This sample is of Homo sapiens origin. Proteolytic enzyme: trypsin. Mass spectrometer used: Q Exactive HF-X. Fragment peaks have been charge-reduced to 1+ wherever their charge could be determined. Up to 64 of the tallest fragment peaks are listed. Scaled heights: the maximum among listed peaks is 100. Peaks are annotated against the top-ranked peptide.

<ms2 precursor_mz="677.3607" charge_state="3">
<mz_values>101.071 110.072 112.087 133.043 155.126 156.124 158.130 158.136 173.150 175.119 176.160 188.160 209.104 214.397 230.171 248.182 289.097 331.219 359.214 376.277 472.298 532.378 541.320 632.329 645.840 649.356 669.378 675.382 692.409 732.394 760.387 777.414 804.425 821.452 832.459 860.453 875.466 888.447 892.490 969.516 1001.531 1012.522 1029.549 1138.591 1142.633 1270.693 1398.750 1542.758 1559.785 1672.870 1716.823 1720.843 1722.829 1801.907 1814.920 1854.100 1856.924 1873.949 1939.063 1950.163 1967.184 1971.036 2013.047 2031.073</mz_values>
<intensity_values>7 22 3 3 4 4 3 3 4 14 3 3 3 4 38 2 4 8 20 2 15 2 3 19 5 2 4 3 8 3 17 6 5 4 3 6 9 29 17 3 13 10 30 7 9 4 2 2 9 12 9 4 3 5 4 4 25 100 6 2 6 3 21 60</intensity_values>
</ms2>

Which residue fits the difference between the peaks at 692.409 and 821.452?
Peak-to-peak difference 129.043; matches glutamate (E), residue mass 129.043.

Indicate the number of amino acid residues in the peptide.
The peptide has 12 residues.

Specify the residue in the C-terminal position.
Arginine, R.

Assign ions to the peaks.
y(1) at 175.119 | y(2) at 532.378 | y(3) at 692.409 | y(4) at 821.452 | y(5) at 892.490 | y(6) at 1029.549 | y(7) at 1142.633 | y(8) at 1270.693 | y(9) at 1398.750 | b(1) at 359.214 | b(2) at 472.298 | b(3) at 632.329 | b(4) at 760.387 | b(5) at 888.447 | b(6) at 1001.531 | b(7) at 1138.591 | y(3)-NH3 at 675.382 | y(4)-NH3 at 804.425 | y(5)-NH3 at 875.466 | y(6)-NH3 at 1012.522 | a(1) at 331.219 | a(4) at 732.394 | a(5) at 860.453 | imm(Q) at 101.071 | imm(H) at 110.072 | imm(R-NH3) at 112.087 | imm(C(cam)) at 133.043 | intact tag at 230.171

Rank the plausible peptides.
- [TMT6plex]-ELC[Carbamidomethyl]QQIHAEC[Carbamidomethyl]K[TMT6plex]R: firm

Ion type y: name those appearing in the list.
y1, y2, y3, y4, y5, y6, y7, y8 and y9.

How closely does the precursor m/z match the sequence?
By calculation the m/z is 677.3607, which means an error of 0.0 ppm.